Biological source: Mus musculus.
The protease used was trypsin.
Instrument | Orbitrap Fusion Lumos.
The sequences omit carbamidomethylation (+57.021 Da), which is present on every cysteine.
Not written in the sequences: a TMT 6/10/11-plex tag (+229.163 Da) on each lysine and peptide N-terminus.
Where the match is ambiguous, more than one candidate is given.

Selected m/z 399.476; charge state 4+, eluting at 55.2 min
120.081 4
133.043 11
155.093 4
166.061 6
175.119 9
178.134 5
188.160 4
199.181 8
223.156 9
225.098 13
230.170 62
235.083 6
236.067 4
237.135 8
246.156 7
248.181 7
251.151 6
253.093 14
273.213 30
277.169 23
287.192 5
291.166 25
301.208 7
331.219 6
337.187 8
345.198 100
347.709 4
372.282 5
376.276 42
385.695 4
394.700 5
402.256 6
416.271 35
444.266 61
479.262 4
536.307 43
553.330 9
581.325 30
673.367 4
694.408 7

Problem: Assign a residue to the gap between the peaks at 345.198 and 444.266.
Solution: Measured gap 99.068 versus residue mass 99.068: a match to valine (V).

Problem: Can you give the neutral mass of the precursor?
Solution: Subtract 1.00728 from the m/z and multiply the result by 4: 1593.875 Da.

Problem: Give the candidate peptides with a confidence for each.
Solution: DVHLIDHCK (99%)

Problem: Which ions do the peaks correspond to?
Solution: immonium C(cam) (133.04), HL-28 internal (223.16), DH-28 internal (225.10), tag ion (230.17), VH internal (237.14), HL internal (251.15), DH internal (253.09), b3^2 (291.17), y3^2 (337.19), b1 (345.20), b4^2 (347.71), y1 (376.28), y4-18^2 (385.70), y4^2 (394.70), a2 (416.27), b2 (444.27), HLID internal (479.26), y2 (536.31), a3 (553.33), b3 (581.33), y3 (673.37), b4 (694.41)

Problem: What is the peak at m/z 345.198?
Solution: m/z 345.198, ion b1, the first residue (D), charge 1+.

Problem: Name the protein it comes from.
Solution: Protein O-glucosyltransferase 1 (Poglut1, Q8BYB9), residues 256 to 264.

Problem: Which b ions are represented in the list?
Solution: b1, b2, b3 and b4.

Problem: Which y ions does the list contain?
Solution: y1, y2, y3 and y4.